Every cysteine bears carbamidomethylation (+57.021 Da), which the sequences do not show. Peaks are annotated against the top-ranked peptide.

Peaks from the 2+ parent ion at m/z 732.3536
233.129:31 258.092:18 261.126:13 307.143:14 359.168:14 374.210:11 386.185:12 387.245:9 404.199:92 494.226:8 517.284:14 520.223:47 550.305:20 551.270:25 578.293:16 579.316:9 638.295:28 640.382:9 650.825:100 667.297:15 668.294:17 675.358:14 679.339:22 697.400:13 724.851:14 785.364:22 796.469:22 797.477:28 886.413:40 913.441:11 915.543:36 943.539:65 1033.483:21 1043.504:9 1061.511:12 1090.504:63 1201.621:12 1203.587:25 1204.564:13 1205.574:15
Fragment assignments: 233.129 a2; 258.092 internal-PC; 261.126 b2; 307.143 y2; 374.210 b3; 386.185 y3-H2O; 404.199 y3; 550.305 a5; 551.270 y4; 578.293 b5; 638.295 y5; 650.825 y11++; 679.339 b6; 785.364 y6; 886.413 y7; 913.441 b8; 1033.483 y8; 1090.504 y9; 1203.587 y10
Proposed sequence: YPLGFTFSFPCK [confident, 99%]
PTMs: only the fixed ones | Formula: C72H98N14O17S | Calculated mass: 1462.6955 Da | Mass error: -2.0 ppm | Matched intensity: 60% | Cleavages seen: 10 of 11 | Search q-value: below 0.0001 | Precursor neutral mass: 1462.693 Da | Order not fixed by the main ion series: C11-K12

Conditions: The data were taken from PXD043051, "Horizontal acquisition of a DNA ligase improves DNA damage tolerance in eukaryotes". Sample source (organism): Adineta vaga. Experimental condition: material: whole animal soluble protein extract. Protease used: trypsin. Spectrometer: timsTOF Pro.